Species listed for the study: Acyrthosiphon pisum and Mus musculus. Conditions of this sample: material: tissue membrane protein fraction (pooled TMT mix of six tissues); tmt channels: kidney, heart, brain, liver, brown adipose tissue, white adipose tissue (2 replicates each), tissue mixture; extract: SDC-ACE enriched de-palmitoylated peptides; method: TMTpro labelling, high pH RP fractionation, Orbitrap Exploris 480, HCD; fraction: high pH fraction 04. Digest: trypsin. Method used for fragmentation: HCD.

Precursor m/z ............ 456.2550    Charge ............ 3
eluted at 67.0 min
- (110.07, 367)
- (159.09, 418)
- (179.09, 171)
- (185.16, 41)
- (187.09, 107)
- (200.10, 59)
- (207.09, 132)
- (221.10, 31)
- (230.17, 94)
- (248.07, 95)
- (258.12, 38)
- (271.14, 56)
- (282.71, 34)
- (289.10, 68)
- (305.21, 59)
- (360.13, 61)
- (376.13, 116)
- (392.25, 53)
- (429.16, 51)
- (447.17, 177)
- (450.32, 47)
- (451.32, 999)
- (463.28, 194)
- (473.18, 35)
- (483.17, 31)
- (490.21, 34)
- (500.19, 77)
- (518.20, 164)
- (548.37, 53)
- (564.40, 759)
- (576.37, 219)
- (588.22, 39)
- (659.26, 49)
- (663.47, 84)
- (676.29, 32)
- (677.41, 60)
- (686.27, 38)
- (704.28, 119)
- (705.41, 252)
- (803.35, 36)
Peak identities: 451.32 (y1) | 564.40 (y2) | 282.71 (y2^2) | 663.47 (y3) | 248.07 (b2) | 376.13 (b3) | 447.17 (b4) | 518.20 (b5) | 704.28 (b6) | 803.35 (b7) | 429.16 (b4-H2O) | 500.19 (b5-H2O) | 686.27 (b6-H2O) | 490.21 (a5) | 676.29 (a6) | 200.10 (QA internal) | 258.12 (AW internal) | 271.14 (QAA internal) | 289.10 (C[+57.0215]Q internal) | 360.13 (C[+57.0215]QA internal) | 159.09 (imm W) | 305.21 (cleaved tag)
Putative peptide: SC[+57.0215]QAAWVLK[+304.2071]
Match probability: 0.99
Also possible: -
Molecular formula: C55[13C]7H100N14[15N]2O16S
Monoisotopic mass: 1365.7399 Da
Share of listed intensity explained: 64%
Bond coverage: 7 of 8
Measured neutral mass: 1365.743 Da
Residues whose order the peaks leave open: S1-C2